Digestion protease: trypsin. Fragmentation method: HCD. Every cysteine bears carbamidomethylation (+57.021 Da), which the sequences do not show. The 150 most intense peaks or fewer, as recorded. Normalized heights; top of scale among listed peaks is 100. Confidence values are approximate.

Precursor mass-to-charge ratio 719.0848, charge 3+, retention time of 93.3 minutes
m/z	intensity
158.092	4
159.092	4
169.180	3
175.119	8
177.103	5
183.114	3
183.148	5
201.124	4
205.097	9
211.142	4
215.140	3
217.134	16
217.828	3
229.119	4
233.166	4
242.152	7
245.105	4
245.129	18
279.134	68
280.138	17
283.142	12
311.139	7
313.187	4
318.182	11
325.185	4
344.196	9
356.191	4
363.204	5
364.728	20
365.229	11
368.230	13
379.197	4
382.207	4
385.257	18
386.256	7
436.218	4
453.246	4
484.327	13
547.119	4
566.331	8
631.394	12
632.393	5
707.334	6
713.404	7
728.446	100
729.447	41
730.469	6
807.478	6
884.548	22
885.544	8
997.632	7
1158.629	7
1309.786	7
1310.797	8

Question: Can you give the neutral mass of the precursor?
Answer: 2154.233 Da [(m/z − 1.00728) × 3].

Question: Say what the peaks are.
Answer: 158.09 is y1-NH3; 175.12 is y1; 177.10 is a2; 183.15 is internal-PI-CO; 205.10 is b2; 211.14 is internal-PI; 217.13 is internal-PF-CO; 242.15 is internal-IQ; 245.13 is internal-PF; 283.14 is internal-GPQ; 313.19 is internal-AIQ; 318.18 is b3; 325.19 is internal-PQV; 344.20 is internal-VPF; 364.73 is y6++; 365.23 is y6++ M+1; 368.23 is y3-NH3; 382.21 is internal-GPQV; 385.26 is y3; 386.26 is y3 M+1; 484.33 is y4; 631.39 is y5; 632.39 is y5 M+1; 713.40 is precursor-NH3+++; 728.45 is y6; 729.45 is y6 M+1; 884.55 is y8; 885.54 is y8 M+1; 997.63 is y9; 1158.63 is b11

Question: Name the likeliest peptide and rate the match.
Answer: GFLFGPQVAIQLGVPFVPIR
Match confidence: 99%
Other possibilities: none found

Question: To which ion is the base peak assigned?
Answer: The peak at m/z 728.446 is y6: the last 6 residues (PFVPIR), charge 1+.

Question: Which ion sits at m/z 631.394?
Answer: m/z 631.394 is identified as y5, representing the last 5 residues (FVPIR), charge 1+.

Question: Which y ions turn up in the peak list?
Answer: y1, y3, y4, y5, y6, y8 and y9.

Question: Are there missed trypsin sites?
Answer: None were missed.